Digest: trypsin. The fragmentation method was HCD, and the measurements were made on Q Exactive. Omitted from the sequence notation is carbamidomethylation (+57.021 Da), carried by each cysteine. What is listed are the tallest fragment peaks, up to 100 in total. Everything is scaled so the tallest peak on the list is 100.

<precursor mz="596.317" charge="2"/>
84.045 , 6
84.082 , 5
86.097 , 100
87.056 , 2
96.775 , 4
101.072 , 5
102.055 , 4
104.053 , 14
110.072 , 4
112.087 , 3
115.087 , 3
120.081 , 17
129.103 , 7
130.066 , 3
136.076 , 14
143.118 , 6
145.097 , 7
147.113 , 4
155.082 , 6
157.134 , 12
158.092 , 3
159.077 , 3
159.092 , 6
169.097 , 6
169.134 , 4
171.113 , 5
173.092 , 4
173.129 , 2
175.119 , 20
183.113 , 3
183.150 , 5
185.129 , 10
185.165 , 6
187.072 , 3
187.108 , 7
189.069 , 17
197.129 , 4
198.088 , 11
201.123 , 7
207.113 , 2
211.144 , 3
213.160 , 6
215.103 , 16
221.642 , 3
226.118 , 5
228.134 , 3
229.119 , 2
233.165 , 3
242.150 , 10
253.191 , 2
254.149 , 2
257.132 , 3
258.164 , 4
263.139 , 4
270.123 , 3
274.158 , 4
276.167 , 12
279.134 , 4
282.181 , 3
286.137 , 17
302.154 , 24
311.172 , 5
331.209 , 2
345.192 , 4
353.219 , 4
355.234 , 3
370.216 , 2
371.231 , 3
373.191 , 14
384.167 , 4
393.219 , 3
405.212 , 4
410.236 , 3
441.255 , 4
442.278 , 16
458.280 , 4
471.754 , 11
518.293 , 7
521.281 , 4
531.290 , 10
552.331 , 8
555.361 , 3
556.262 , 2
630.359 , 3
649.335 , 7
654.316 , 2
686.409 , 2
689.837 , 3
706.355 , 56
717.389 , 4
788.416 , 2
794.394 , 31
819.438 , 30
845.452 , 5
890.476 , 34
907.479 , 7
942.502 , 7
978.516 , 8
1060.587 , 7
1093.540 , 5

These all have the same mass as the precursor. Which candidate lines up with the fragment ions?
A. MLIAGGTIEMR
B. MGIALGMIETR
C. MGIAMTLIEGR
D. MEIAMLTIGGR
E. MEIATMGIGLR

B = MGIALGMIETR.

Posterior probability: 0.99
Fragment assignments: immonium E-H2O 84.05, immonium L/I 86.10, immonium E 102.06, immonium M 104.05, immonium R-NH3 112.09, internal GI-CO 143.12, internal IA-CO 157.13, y1-NH3 158.09, internal GI 171.11, y1 175.12, internal IA 185.13, b2 189.07, internal GIA 242.15, a3 274.16, y2 276.17, b3 302.15, internal GIAL 355.23, b4 373.19, y3 405.21, y4 518.29, y5 649.34, y6 706.36, y7 819.44, y8 890.48, y10 1060.59